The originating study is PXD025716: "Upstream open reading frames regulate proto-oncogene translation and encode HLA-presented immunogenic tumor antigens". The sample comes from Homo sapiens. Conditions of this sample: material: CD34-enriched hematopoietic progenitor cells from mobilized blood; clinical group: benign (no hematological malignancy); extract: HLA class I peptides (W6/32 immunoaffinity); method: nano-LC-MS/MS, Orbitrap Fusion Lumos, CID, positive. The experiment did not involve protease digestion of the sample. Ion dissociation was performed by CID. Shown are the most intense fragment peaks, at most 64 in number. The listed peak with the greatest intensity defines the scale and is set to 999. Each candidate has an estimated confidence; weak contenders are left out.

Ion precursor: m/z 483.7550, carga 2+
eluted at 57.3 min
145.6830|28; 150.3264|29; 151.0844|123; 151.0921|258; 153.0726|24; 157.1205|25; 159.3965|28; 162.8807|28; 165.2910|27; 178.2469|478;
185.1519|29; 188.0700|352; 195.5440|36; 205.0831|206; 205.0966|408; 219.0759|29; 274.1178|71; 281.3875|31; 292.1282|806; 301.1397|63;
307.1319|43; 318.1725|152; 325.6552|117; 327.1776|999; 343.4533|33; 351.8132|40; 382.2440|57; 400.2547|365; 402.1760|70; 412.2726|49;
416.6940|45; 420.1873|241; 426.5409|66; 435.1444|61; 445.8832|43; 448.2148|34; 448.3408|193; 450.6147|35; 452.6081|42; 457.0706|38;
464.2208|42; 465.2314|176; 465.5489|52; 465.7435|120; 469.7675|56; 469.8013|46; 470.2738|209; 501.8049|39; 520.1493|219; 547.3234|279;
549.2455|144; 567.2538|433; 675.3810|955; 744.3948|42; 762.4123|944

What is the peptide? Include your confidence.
{"KATVFGASW": "almost certain"}

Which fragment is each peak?
205.10: y1
274.12: y2-H2O
292.13: y2
382.24: b4-H2O
400.25: b4
402.18: y4-H2O
420.19: y4
547.32: b5
549.25: y5-H2O
567.25: y5
675.38: b7
744.39: b8-H2O
762.41: b8

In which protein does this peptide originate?
Homeobox protein Hox-A9 (HOXA9, P31269), residues 59 to 67.